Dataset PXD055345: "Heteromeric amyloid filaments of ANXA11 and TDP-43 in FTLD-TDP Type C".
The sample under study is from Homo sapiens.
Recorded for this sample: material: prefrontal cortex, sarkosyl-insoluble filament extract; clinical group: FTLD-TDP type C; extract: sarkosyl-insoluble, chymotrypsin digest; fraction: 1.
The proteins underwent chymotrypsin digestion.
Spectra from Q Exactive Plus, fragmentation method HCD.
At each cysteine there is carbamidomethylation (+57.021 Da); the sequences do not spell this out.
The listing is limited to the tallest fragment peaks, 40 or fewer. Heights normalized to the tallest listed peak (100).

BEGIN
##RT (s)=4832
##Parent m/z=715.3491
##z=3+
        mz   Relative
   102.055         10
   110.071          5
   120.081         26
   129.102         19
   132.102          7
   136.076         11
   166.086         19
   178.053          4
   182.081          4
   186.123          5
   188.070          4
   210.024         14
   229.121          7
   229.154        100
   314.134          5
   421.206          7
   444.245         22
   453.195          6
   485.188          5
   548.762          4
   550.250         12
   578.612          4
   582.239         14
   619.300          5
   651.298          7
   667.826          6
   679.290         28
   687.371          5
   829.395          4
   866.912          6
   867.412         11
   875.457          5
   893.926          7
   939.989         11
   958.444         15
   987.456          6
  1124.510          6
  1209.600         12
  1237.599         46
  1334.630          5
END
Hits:
- VNEEMIRDHLPPPEEEPL | probable, 90%
Modified residues: none
Molecular formula: C93H146N24O32S
Calculated monoisotopic mass: 2143.0256 Da
Bond coverage: 8 of 17
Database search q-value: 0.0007
From protein: NADH-cytochrome b5 reductase 3 (CYB5R3, P00387)
Position in protein: 253-270
Organism: Homo sapiens
Measured neutral mass: 2143.025 Da
Assignments:
229.15	y2+
1237.60	b10+
679.29	internal PPPEEE
958.44	b16++
582.24	internal PPEEE
1209.60	a10+
550.25	internal PPPEE
102.06	imm. E
132.10	y1+
893.93	b15++
421.21	internal PPPE
667.83	b11++
453.20	internal PPEE
987.46	b8+
1124.51	b9+
110.07	imm. H
619.30	b10++
485.19	internal PEEE
1334.63	b11+
186.12	a2+
829.40	b14++